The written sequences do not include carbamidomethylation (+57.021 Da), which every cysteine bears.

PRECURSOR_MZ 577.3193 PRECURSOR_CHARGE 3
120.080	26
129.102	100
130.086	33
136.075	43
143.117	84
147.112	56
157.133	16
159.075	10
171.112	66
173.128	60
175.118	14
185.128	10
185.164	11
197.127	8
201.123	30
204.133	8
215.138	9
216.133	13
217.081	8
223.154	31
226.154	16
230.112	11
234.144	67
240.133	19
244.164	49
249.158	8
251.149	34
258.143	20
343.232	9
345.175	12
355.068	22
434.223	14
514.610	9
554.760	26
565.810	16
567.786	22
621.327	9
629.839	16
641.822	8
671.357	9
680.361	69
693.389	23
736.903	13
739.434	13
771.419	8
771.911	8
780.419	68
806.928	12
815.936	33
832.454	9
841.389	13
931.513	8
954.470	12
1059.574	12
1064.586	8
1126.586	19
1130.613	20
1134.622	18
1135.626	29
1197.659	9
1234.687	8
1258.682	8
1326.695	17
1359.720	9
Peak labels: {"y1-H2O": 129.102, "y1-NH3": 130.086, "a2": 143.117, "y1": 147.112, "int(IA-CO)": 157.133, "int(AS)": 159.075, "b2": 171.112, "int(SL-CO)": 173.128, "int(IA)": 185.128, "int(LT-H2O)": 197.127, "int(SL)": 201.123, "int(LT)": 215.138, "y2-H2O": 216.133, "int(ES)": 217.081, "int(TQ)": 230.112, "y2": 234.144, "b3-H2O": 240.133, "b3": 258.143, "y3-H2O": 345.175, "y4": 434.223, "y10^2+": 565.810, "y11-NH3^2+": 621.327, "y11^2+": 629.839, "y12-H2O^2+": 671.357, "y12^2+": 680.361, "y13^2+": 736.903, "y14-H2O^2+": 771.419, "y14-NH3^2+": 771.911, "y14^2+": 780.419, "y15-H2O^2+": 806.928, "y15^2+": 815.936, "y7": 832.454, "y8": 931.513, "y9": 1059.574, "y10": 1130.613, "y11": 1258.682, "y12": 1359.720}
Call: VASLTQAQVREIAESK, 0.99
Modified residues: none
Precursor mass error: -0.5 ppm
Share of listed intensity explained: 66%
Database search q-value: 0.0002

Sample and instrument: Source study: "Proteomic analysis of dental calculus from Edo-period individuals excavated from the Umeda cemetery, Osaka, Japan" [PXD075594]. Cleaved with trypsin. MS/MS on Q Exactive Plus, fragmentation by HCD.